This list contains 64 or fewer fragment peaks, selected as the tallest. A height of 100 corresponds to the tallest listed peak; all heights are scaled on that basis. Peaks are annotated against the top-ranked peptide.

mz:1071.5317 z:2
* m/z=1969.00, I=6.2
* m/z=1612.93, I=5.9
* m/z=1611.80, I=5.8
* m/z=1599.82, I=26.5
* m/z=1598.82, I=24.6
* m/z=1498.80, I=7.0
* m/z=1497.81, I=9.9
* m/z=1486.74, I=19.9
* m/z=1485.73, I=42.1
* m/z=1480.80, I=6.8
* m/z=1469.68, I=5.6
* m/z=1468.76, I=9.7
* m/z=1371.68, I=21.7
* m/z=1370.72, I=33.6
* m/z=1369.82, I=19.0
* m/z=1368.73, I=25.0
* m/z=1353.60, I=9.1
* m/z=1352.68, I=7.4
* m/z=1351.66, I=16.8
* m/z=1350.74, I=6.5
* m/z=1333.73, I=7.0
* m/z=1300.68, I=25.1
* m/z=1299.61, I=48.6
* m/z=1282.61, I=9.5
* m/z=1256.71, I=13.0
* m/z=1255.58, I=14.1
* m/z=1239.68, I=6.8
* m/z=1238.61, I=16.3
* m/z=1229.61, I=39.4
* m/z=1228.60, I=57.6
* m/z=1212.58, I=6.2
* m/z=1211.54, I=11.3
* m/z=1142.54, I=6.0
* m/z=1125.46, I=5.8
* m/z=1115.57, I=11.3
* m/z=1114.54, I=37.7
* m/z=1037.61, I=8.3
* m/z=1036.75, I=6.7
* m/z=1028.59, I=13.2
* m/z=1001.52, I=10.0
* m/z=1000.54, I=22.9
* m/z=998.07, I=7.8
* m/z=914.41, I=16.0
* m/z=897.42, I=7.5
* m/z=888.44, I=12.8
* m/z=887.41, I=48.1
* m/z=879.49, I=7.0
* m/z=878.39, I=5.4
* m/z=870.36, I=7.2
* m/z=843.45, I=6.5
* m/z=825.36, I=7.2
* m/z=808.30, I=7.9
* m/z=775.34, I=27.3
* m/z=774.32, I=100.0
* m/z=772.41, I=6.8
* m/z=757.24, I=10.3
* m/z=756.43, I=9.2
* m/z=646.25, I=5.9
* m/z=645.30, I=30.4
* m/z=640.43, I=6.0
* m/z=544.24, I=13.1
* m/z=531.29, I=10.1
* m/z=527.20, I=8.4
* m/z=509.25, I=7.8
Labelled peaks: 531.29 [y4+]; 645.30 [y5+]; 774.32 [y6+]; 887.41 [y7+]; 1000.54 [y8+]; 1114.54 [y9+]; 1228.60 [y10+]; 1299.61 [y11+]; 1370.72 [y12+]; 1485.73 [y13+]; 1598.82 [y14+]; 544.24 [b5+]; 772.41 [b7+]; 843.45 [b8+]; 914.41 [b9+]; 1028.59 [b10+]; 1142.54 [b11+]; 1255.58 [b12+]; 1368.73 [b13+]; 1497.81 [b14+]; 1611.80 [b15+]; 757.24 [y6-NH3+]; 870.36 [y7-NH3+]; 1211.54 [y10-NH3+]; 1282.61 [y11-NH3+]; 1353.60 [y12-NH3+]; 1468.76 [y13-NH3+]; 527.20 [b5-NH3+]; 640.43 [b6-NH3+]; 825.36 [b8-H2O+]; 897.42 [b9-NH3+]; 1125.46 [b11-NH3+]; 1238.61 [b12-NH3+]; 1350.74 [b13-H2O+]; 1351.66 [b13-NH3+]; 1480.80 [b14-NH3+]; 646.25 [y5+ iso1]; 775.34 [y6+ iso1]; 888.44 [y7+ iso1]; 1001.52 [y8+ iso1]; 1115.57 [y9+ iso1]; 1212.58 [y10-NH3+ iso1]; 1229.61 [y10+ iso1]; 1239.68 [b12-NH3+ iso1]; 1256.71 [b12+ iso1]; 1300.68 [y11+ iso1]; 1369.82 [b13+ iso1]; 1371.68 [y12+ iso1]; 1469.68 [y13-NH3+ iso1]; 1486.74 [y13+ iso1]; 1498.80 [b14+ iso1]; 1599.82 [y14+ iso1]; 1612.93 [b15+ iso1]
Leading candidate: STQNILDAANNLIENNQNR 0.99
Monoisotopic mass: 2141.0461 Da | Precursor mass error: +1.3 ppm | Protein: DNA 3'-5' helicase (pcrA, Q600N7) | Organism: Mesomycoplasma hyopneumoniae | Precursor neutral mass: 2141.049 Da | Order taken from the database: S1-I5, N16-R19

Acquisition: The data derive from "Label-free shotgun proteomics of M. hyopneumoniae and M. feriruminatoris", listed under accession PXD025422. The study covers Mesomycoplasma hyopneumoniae 232 and Mycoplasma feriruminatoris. Sample details: strain: 232; material: cells; medium: Hayflick medium without glucose with 0.5% sodium pyruvate; time: 48 h growth. The enzyme used for digestion was trypsin. Acquired on LTQ Orbitrap Velos with CID. Fragment masses are of low resolution, good to about 0.5 m/z.